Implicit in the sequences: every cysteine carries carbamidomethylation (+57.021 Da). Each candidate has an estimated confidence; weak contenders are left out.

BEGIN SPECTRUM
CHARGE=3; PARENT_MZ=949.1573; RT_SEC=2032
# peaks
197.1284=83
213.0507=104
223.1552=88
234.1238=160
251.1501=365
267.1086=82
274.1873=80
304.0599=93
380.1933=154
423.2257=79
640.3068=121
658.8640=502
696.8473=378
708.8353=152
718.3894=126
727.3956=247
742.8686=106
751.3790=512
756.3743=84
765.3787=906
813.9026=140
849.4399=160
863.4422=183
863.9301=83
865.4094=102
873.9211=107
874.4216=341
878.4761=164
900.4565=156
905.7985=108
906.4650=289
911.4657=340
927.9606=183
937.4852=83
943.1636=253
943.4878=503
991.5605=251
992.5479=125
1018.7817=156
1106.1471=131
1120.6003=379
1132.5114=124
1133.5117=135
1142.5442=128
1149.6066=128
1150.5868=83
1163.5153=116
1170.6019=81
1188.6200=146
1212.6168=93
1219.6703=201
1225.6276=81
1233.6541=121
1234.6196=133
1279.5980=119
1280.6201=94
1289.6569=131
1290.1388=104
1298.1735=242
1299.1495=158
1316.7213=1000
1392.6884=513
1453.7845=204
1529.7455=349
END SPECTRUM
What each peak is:
197.1284 → internal-PV
223.1552 → a2
251.1501 → b2
267.1086 → internal-HE
380.1933 → b3
423.2257 → y3
658.8640 → y11^2+
696.8473 → b12^2+
718.3894 → y12-H2O^2+
727.3956 → y12^2+
751.3790 → b6
756.3743 → b13-H2O^2+
813.9026 → b14^2+
863.4422 → b15^2+
878.4761 → y7
911.4657 → y23^3+
927.9606 → b16^2+
943.1636 → prec-H2O^3+
943.4878 → prec-NH3^3+
991.5605 → y8
1120.6003 → y9
1149.6066 → b9
1219.6703 → y10
1233.6541 → y21^2+
1289.6569 → y22-NH3^2+
1298.1735 → y22^2+
1316.7213 → y11
1392.6884 → b12
1453.7845 → y12
1529.7455 → b13
Rank 1: IHENEKRLEAGDHPVELLARDFEK
Match confidence: 0.98
Also possible: none
Elemental formula: C124H197N37O40
Calculated monoisotopic mass: 2844.4519 Da
Protein: SPARC (SPARC, P09486)
Position in protein: 199-222
Organism: Homo sapiens
Neutral mass: 2844.450 Da
Residues the ladder does not order: N4-K6, R7-E9, A10-D12, L18-D21, F22-K24

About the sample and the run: The sample originates from Homo sapiens. Experimental condition: strain: primary adipose-derived stem cells; medium: StemPro E8 serum- and albumin-free medium; time: 24 h preconditioning; method: nanoUPLC C18 reversed phase, Q Exactive Plus, positive mode, label-free. Proteins were digested with trypsin. Note that fragmentation was by HCD.